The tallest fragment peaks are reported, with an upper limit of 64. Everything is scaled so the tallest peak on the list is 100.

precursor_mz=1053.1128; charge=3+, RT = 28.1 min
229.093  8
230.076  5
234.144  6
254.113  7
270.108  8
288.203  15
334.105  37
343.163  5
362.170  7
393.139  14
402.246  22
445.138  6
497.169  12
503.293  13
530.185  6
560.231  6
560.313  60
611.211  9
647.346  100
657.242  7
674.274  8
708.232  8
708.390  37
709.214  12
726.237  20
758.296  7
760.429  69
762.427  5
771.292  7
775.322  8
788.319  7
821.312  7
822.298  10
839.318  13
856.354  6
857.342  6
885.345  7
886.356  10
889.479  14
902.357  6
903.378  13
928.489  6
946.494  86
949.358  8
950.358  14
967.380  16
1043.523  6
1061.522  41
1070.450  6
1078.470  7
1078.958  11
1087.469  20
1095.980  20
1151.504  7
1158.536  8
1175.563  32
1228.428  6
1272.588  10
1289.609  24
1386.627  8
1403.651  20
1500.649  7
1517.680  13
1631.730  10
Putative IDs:
- M(+15.99)GEYNDLQPSSSSNNNNNNDGELSGTNLR | 99%
PTMs: oxidation on M1 | Chemical formula: C123H193N41O55S | Calculated mass: 3156.3286 Da | Cleavages seen: 20 of 28 | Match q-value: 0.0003 | Protein: ARS-binding factor 1 (ABF1, P14164) | Taxon: Saccharomyces cerevisiae | Observed mass: 3156.317 Da | Order not fixed by the main ion series: M1-E3, P9-N14, L28-R29
Fragment annotation:
ion	m/z
NN internal	229.093
ND internal	230.076
b3-CH4SO+	270.108
y2+	288.203
b3+	334.105
NDL internal	343.163
YND internal	393.139
y3+	402.246
b4+	497.169
y4+	503.293
PSSSSN internal	560.231
y5+	560.313
b5+	611.211
y6+	647.346
b6-H2O+	708.232
b6-NH3+	709.214
b6+	726.237
y7+	760.429
b7-CH4SO+	775.322
b7-H2O+	821.312
b7-NH3+	822.298
b7+	839.318
y8+	889.479
b8-CH4SO+	903.378
y9-H2O+	928.489
y9+	946.494
b8-NH3+	950.358
b8+	967.380
y10+	1061.522
y21-NH3++	1087.469
y21++	1095.980
y22-NH3++	1151.504
y11-NH3+	1158.536
y11+	1175.563
y12-NH3+	1272.588
y12+	1289.609
y13-NH3+	1386.627
y13+	1403.651
y14+	1517.680
y15+	1631.730

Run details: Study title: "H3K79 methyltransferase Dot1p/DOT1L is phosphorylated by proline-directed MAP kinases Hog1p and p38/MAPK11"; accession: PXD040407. The biological material was derived from Saccharomyces cerevisiae. The digestion used trypsin. The mass spectrometer was Q Exactive HF.